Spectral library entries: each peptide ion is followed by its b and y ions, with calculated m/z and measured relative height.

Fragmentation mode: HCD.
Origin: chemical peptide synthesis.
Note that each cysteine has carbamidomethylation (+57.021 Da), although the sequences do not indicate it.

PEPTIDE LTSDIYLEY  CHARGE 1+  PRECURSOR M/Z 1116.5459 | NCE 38
182.081 110 y1
215.139 949 b2
302.171 30 b3
311.124 20 y2
417.198 999 b4
530.282 120 b5
693.345 40 b6

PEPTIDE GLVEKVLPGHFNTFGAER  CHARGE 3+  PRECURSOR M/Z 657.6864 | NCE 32
171.113 300 b2
175.119 160 y1
270.181 260 b3
304.162 30 y2
375.199 20 y3
399.224 100 b4
432.220 150 y4
515.806 180 b10 2+
527.319 30 b5
539.757 240 y9 2+
568.268 80 y10 2+
579.289 200 y5
589.340 40 b11 2+
616.794 999 y11 2+
626.387 160 b6
646.362 70 b12 2+
673.336 360 y12 2+
680.336 230 y6
722.870 130 y13 2+
739.471 170 b7
786.918 200 y14 2+
794.379 519 y7
836.524 20 b8
851.439 140 y15 2+
893.545 170 b9
900.973 60 y16 2+
941.448 509 y8
1030.604 30 b10
1078.506 30 y9
1135.528 70 y10
1232.581 340 y11
1345.665 40 y12

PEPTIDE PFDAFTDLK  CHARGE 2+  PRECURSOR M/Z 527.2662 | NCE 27
147.113 150 y1
245.128 360 b2
260.197 619 y2
360.155 280 b3
375.224 50 y3
431.193 150 b4
476.271 90 y4
478.740 10 y8 2+
578.261 80 b5
623.340 130 y5
679.309 20 b6
694.377 220 y6
794.336 310 b7
809.404 999 y7
907.420 20 b8
956.472 619 y8

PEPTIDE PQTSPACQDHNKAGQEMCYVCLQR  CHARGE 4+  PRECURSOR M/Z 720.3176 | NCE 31
175.119 240 y1
226.119 829 b2
288.650 40 y4 2+
303.178 140 y2
327.166 240 b3
338.184 60 y5 2+
414.198 150 b4
416.262 170 y3
498.225 30 b14 3+
499.731 70 y7 2+
561.735 30 b10 2+
576.292 999 y4
582.288 110 b6
618.757 80 b11 2+
627.605 50 b17 3+
675.361 749 y5
682.804 40 b12 2+
718.323 40 b13 2+
735.303 60 b19 3+
766.327 70 y18 3+
810.863 50 b15 2+
821.879 30 y13 2+
822.357 270 y20 3+
838.424 819 y6
851.368 150 y21 3+
870.377 30 b8
875.384 100 b16 2+
878.900 50 y14 2+
885.051 70 y22 3+
947.429 90 y15 2+
985.404 60 b9
998.455 739 y7
1020.920 40 b18 2+
1122.463 30 b10
1129.495 290 y8
1184.506 50 y19 2+
1233.032 70 y20 2+
1258.538 120 y9
1514.655 50 y12